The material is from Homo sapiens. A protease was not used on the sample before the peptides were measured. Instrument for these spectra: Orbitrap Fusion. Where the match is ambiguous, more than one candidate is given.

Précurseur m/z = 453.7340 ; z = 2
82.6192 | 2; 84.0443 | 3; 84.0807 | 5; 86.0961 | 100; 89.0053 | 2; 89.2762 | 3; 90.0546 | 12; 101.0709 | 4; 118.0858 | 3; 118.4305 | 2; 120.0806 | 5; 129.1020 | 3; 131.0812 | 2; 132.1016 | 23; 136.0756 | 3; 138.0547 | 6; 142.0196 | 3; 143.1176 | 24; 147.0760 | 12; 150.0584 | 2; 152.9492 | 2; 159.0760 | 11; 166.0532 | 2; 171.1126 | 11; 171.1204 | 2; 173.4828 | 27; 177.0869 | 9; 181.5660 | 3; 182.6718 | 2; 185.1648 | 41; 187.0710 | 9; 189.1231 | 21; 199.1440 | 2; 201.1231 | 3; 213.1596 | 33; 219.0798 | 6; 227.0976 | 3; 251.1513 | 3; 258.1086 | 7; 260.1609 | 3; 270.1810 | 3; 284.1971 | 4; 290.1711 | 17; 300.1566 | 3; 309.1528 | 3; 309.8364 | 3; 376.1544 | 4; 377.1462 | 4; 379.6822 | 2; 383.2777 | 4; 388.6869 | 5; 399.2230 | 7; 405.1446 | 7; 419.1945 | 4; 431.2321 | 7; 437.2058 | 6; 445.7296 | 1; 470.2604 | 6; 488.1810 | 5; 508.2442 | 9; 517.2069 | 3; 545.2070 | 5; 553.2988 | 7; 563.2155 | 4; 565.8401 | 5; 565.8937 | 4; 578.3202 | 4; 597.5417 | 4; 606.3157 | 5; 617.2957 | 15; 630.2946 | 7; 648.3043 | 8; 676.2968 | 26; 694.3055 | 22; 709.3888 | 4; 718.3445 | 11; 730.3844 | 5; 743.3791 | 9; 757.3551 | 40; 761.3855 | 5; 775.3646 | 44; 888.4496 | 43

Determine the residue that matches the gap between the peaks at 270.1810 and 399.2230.
The interval measures 129.0420 and matches glutamate (E), residue mass 129.0426.

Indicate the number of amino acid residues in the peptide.
The peptide has 9 residues.

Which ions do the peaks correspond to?
imm E-H2O (84.0443) | imm L/I (86.0961) | TG-CO internal (131.0812) | y1 (132.1016) | TG internal (159.0760) | y2-H2O (171.1126) | a2 (185.1648) | GE internal (187.0710) | y2 (189.1231) | b2 (213.1596) | AM(ox) internal (219.0798) | GEA internal (258.1086) | b3 (270.1810) | y3 (290.1711) | LGE internal (300.1566) | AM(ox)TG internal (377.1462) | b4 (399.2230) | GEAM(ox) internal (405.1446) | y4-H2O (419.1945) | y4 (437.2058) | b5 (470.2604) | y5 (508.2442) | b6-CH4SO (553.2988) | b6 (617.2957) | y7-H2O (676.2968) | y7 (694.3055) | b7 (718.3445) | b8-H2O (757.3551) | b8 (775.3646)

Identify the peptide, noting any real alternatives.
VLGEAM(ox)TGI
How sure: 99%

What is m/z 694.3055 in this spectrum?
It is y7 at m/z 694.3055: the last 7 residues (GEAMTGI), charge 1+.

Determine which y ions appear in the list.
y1, y2, y3, y4, y5 and y7.

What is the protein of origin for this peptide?
Talin-1 (TLN1, Q9Y490), residues 1402 to 1410.